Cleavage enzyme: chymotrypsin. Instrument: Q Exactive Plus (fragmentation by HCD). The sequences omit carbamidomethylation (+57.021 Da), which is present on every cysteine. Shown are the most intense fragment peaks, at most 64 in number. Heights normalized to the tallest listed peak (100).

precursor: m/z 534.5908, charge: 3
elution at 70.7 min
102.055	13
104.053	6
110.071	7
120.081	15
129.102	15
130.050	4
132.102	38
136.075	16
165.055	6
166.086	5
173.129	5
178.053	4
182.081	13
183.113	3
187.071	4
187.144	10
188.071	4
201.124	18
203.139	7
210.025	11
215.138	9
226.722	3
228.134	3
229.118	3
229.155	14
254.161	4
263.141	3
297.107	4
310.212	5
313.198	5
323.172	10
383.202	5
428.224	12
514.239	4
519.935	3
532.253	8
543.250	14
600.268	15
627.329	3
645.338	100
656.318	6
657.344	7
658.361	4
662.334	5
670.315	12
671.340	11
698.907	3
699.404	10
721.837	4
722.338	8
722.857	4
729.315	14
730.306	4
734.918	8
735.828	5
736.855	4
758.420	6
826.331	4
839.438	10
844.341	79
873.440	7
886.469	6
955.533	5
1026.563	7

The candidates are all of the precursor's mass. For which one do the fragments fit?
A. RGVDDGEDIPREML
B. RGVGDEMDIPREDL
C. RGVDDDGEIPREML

A
Counting the matched b and y ions gives 14 for A, 3 for B and 11 for C.

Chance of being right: 99%
Ion assignments:
102.06,E immonium
104.05,M immonium
132.10,y1
187.07,int(GE)
201.12,int(DI-CO)
229.12,int(DI)
254.16,int(PR)
263.14,y2
313.20,b3
323.17,y5^2+
383.20,int(PRE)
428.22,b4
543.25,b5
600.27,b6
627.33,y5-H2O
645.34,y5
670.32,b12^2+
729.32,b7
735.83,b13^2+
758.42,y6
826.33,b8-H2O
844.34,b8
873.44,y7